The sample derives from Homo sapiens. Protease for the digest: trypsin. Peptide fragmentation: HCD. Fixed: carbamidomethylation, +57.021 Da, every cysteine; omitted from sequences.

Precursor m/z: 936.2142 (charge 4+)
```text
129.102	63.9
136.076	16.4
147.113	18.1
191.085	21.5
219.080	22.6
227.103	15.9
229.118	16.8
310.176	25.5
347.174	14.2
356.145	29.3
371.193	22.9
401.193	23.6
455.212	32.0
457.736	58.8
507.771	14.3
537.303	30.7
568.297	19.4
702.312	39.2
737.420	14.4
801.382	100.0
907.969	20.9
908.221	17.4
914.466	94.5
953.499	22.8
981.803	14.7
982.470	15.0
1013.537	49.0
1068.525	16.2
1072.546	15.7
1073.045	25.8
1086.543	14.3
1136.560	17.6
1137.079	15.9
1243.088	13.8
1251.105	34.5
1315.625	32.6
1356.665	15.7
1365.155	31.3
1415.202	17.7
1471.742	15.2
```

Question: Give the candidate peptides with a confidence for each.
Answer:
1. M(+15.99)AKPEEVLVVENDQGEVVREFMKDTDSINLYK (prob. 99%)

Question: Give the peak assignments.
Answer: y1 +K at 147.113, y2 +Y at 310.176, y4 +NL at 537.303, y6 +SI at 737.420, y8 +TD at 953.499, y9 +D at 1068.525, y18²⁺ at 1072.546, y19²⁺ +Q at 1136.560, y21²⁺ +ND at 1251.105, y22²⁺ +E at 1315.625, y23²⁺ +V at 1365.155, b2 +M(+15.99)A at 219.080, b3 +K at 347.174, b6 +PEE at 702.312, b7 +V at 801.382, b7²⁺ at 401.193, b8 +L at 914.466, b8²⁺ at 457.736, b9 +V at 1013.537, y1-H2O at 129.102, a2 at 191.085, int PE at 227.103, int EV at 229.118, int PEE at 356.145, int PEEV at 455.212, int PEEVL at 568.297, imm Y at 136.076, y18²⁺ M+1 at 1073.045

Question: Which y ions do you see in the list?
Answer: y1, y2, y4, y6, y8, y9, y18, y19, y21, y22 and y23.